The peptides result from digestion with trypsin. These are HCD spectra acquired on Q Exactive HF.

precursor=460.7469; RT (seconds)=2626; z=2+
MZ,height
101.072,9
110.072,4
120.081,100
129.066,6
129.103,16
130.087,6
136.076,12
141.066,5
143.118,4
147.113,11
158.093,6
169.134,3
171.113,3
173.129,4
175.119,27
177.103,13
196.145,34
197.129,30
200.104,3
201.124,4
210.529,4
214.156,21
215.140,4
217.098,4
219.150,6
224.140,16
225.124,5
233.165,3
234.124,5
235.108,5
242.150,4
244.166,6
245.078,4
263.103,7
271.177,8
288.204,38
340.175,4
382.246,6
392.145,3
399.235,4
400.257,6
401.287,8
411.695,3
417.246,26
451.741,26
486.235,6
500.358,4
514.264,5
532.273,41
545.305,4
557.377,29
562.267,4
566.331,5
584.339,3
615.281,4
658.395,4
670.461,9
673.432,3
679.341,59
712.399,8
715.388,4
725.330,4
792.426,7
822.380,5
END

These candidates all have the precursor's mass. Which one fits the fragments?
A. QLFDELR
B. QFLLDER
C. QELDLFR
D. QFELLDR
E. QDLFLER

Answer: A
b and y ions that find a matching peak: 8 for A, 3 for B, 2 for C, 2 for D and 3 for E.

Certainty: very strong
Ion assignments:
mz,ion
101.072,a1+
120.081,F immonium
158.093,y1-NH3+
175.119,y1+
214.156,a2+
224.140,b2-H2O+
225.124,b2-NH3+
235.108,internal FD-CO
242.150,b2+
245.078,internal DE
263.103,internal FD
271.177,y2-NH3+
288.204,y2+
340.175,y5++
392.145,internal FDE
399.235,y3-H2O+
417.246,y3+
451.741,precursor-H2O++
486.235,b4-H2O+
514.264,y4-H2O+
532.273,y4+
615.281,b5-H2O+
679.341,y5+
792.426,y6+